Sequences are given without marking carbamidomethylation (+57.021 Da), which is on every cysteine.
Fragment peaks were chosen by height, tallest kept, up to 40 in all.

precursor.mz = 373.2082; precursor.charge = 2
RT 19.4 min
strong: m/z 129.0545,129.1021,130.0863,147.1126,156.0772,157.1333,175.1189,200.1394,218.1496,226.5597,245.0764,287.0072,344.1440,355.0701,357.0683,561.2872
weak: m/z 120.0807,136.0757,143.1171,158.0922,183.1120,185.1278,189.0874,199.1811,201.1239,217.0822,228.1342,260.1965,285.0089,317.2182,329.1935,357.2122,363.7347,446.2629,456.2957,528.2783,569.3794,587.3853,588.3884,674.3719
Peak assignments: 129.1021: y1-18, 130.0863: y1-17, 147.1126: y1, 157.1333: a2, 185.1278: b2, 200.1394: y2-18, 201.1239: y2-17, 218.1496: y2, 317.2182: y3, 344.1440: internal DEV, 446.2629: y4, 561.2872: y5, 674.3719: y6
Likeliest peptide: ALDEVAK (99%)
Monoisotopic mass: 744.4018 Da | Mass error: +0.1 ppm | Intensity explained: 55% | Cleavages seen: 6 of 6 | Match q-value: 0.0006 | Organism: Fervidobacterium changbaicum

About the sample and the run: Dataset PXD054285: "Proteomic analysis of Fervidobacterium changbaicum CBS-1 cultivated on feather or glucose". The sample under study is from Fervidobacterium changbaicum. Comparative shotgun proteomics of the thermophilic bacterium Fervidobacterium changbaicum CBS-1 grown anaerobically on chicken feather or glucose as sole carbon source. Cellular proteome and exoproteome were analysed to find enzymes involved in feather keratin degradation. Recorded for this sample: strain: CBS-1; genome: CP026721. Digestion protease: trypsin. Acquired on Orbitrap Exploris 480.